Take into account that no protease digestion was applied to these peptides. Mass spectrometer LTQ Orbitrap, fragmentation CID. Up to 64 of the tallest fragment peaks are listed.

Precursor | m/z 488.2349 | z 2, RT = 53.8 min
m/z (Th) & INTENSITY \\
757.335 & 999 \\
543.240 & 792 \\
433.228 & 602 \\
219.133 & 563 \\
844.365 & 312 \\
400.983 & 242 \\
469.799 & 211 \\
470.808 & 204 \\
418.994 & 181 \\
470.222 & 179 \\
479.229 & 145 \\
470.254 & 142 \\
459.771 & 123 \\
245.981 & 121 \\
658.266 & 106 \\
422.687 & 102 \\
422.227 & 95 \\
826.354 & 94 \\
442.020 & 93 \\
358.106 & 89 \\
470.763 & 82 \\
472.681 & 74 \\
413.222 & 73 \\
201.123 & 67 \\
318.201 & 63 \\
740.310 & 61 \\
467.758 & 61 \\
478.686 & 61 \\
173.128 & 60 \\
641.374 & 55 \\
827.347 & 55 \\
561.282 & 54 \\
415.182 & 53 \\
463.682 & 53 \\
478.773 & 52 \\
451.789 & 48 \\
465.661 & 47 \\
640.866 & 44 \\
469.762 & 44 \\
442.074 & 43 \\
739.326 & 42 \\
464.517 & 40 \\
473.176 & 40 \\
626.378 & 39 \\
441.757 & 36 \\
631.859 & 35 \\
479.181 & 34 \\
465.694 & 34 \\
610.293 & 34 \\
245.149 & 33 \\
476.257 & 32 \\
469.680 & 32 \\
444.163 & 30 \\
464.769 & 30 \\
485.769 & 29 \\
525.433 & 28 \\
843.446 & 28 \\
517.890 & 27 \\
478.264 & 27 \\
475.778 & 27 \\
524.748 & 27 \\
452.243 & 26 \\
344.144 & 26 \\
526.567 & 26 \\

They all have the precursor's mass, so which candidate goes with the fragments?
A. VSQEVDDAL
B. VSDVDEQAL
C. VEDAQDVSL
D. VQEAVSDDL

The answer is C. Matching b and y ions: 1 for A, 1 for B, 10 for C and 1 for D.

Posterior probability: 99%
Fragment annotation: 201.123 is a2, 219.133 is y2, 318.201 is y3, 344.144 is b3, 415.182 is b4, 433.228 is y4, 479.229 is parent-H2O 2+, 543.240 is b5, 561.282 is y5, 658.266 is b6, 739.326 is b7-H2O, 740.310 is b7-NH3, 757.335 is b7, 826.354 is b8-H2O, 827.347 is b8-NH3, 844.365 is b8